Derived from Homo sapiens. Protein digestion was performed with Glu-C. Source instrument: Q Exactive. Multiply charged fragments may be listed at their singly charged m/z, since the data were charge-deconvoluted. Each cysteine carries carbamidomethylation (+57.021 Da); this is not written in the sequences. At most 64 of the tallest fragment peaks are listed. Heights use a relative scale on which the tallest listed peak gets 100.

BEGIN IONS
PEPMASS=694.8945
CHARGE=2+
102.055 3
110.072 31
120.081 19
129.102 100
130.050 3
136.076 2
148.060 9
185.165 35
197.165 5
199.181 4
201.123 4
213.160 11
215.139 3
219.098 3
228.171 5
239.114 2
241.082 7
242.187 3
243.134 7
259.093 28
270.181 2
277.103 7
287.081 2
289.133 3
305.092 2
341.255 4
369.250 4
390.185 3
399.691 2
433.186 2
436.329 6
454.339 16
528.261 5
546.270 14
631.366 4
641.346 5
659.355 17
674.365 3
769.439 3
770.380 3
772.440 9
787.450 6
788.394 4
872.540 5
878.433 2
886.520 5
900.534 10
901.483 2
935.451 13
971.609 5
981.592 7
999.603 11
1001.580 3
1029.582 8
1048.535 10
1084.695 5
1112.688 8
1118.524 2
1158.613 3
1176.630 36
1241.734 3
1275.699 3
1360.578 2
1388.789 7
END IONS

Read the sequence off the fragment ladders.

Charge 2+ and m/z 694.8945 put the neutral mass of the precursor at 1387.774 Da.

The y-ion series, read from the C-terminus, with a start of 19.018 (water plus a proton):
y1 148.060: +129.042 = E
y2 277.103: +129.043 = E
y3 390.185: +113.082 = L/I
y5 631.366: +241.181 = a gap that could be K + L/I
y7 878.433: +247.067 = a gap that could be C(+57.02) + S
y8 935.451: +57.018 = G
y9 1048.535: +113.084 = L/I
y10 1176.630: +128.095 = K
y11 1275.699: +99.069 = V
Interval from the last y ion to the full peptide (MH+): 113.08 = L/I

b ladder from the N-terminus, baseline proton = 1.007:
b2 213.160: +212.153 = a gap that could be L/I + V
b3 341.255: +128.095 = K
b4 454.339: +113.084 = L/I
b? 886.520: +432.181 = a stretch of undetermined residues
b? 999.603: +113.083 = L/I
b? 1112.688: +113.085 = L/I
b? 1241.734: +129.046 = E
Difference between MH+ less water and the last b ion: 129.04 = E

Given the precursor mass, the b ion at 886.520 and the y ion at 631.366 break bonds that are 128.10 apart: K

Together the steps give LVKLG[gap 247.067]KLLEE, with each open stretch written as its mass. L stands for leucine or isoleucine, which have the same mass.

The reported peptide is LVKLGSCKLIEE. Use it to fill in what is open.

SC(cam) accounts for the 247.067 gap (calc. 247.063).
The peptide's calculated mass is 1387.774 Da.

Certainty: 99%
Peak assignments: 148.060 y1, 277.103 y2, 390.185 y3, 631.366 y5, 878.433 y7, 935.451 y8, 1048.535 y9, 1176.630 y10, 1275.699 y11, 213.160 b2, 341.255 b3, 454.339 b4, 886.520 b8, 999.603 b9, 1112.688 b10, 1241.734 b11, 130.050 y1-H2O, 259.093 y2-H2O, 1158.613 y10-H2O, 436.329 b4-H2O, 981.592 b9-H2O, 185.165 a2, 971.609 a9, 1084.695 a10, 1388.789 precursor, 215.139 internal-IE-CO, 228.171 internal-VK, 242.187 internal-KL, 243.134 internal-IE, 287.081 internal-GSC-H2O, 289.133 internal-CK, 305.092 internal-GSC, 433.186 internal-GSCK, 102.055 Imm-E